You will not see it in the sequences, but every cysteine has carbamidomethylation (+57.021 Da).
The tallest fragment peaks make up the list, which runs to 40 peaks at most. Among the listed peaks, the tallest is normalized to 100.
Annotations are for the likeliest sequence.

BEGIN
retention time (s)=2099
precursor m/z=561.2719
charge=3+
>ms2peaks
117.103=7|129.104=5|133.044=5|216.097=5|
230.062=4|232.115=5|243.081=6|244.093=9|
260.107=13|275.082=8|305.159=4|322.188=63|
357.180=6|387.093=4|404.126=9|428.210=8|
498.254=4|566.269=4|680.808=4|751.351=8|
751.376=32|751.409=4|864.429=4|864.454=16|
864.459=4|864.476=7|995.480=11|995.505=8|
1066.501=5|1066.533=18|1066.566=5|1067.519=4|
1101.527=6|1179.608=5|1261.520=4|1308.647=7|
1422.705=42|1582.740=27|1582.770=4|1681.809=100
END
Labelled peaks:
Imm-C(cam) 133.04
NE-CO internal 216.10
a(2) 232.12
NE internal 244.09
b(2) 260.11
CN internal 275.08
y(2)-NH3 305.16
y(2) 322.19
NEL internal 357.18
CNE internal 404.13
y(8)++ 498.25
b(12)++ 680.81
y(6) 751.38
y(7) 864.46
y(8) 995.51
y(9) 1066.53
y(10) 1179.61
y(12) 1422.71
y(13) 1582.74
precursor 1681.81
Assignment: VCNELAMLGKEDFR [99%]
Modifications: only the fixed ones | Chemical formula: C71H116N20O23S2 | Bond coverage: 8 of 13 | Protein match: Vitamin D-binding protein (Gc, P21614) | Protein positions: 28-41 | Species: Mus musculus | Observed mass: 1680.794 Da

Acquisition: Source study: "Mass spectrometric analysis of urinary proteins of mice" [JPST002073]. The sample was taken from Mus musculus. Conditions of this sample: material: urine. Protein digestion was performed with trypsin. Data were collected on TripleTOF 5600.